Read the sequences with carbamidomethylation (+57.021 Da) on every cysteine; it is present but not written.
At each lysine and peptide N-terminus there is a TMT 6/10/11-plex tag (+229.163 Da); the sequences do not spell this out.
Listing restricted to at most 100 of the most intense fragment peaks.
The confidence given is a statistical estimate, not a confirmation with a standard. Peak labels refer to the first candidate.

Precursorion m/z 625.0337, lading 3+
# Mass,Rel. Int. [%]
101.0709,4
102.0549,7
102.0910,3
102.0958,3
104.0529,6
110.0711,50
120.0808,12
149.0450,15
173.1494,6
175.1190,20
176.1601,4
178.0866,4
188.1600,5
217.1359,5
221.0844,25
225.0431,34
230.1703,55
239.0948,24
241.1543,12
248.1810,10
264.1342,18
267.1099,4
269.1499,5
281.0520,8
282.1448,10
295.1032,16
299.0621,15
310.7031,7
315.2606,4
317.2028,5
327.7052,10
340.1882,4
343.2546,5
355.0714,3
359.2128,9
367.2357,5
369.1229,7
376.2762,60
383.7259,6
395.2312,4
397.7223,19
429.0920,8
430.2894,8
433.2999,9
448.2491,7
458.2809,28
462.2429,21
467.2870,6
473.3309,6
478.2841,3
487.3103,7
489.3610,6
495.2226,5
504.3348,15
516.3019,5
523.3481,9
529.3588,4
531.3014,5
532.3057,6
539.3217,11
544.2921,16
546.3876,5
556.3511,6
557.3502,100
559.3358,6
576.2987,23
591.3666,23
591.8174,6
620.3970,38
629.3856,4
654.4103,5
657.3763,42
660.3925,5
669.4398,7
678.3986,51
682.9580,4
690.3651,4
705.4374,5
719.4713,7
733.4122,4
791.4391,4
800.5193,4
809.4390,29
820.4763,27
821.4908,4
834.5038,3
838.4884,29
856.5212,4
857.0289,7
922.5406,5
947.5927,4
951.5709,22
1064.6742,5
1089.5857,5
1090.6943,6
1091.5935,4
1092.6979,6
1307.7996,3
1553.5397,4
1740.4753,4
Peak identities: y1+ +K = 376.2762, y2+ +Q = 504.3348, y3+ +S = 591.3666, y4+ +S = 678.3986, y5+ +M = 809.4390, b1+ +E = 359.2128, b2+ +V = 458.2809, b3+ +V = 557.3502, b6+ +PPS = 838.4884, b7+ +I = 951.5709, y2-NH3+ = 487.3103, y4-H2O+ = 660.3925, b6-H2O+ = 820.4763, a2+ = 430.2894, a3+ = 529.3588, int(PPS-H2O) = 264.1342, int(PPS) = 282.1448, int(PPSI) = 395.2312, imm Q = 101.0709, imm E = 102.0549, imm M = 104.0529, cleaved tag = 230.1703
Proposed sequence: EVVPPSIIMSSQK
Conf.: 99%
Also possible: n/a
PTMs: only the fixed ones
Monoisotopic mass: 1872.0796 Da
Bond coverage: 10 of 12
Precursor neutral mass: 1872.079 Da

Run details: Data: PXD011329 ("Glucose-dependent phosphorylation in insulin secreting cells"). Origin (species): Rattus norvegicus. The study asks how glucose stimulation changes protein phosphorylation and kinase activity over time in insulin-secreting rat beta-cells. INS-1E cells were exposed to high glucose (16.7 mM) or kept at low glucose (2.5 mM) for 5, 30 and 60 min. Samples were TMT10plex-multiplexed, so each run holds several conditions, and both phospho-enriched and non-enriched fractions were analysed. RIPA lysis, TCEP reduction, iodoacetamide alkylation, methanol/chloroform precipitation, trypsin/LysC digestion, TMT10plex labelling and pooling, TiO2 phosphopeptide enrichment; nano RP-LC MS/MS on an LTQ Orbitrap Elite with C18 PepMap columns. Conditions of this sample: strain: INS-1E; material: cell lysate; medium: Krebs-Ringer bicarbonate HEPES buffer; multiplexed conditions: high glucose 16.7 mM and low glucose 2.5 mM at 5, 30 and 60 min. Digestion enzyme: trypsin. Spectra were acquired on LTQ Orbitrap Elite.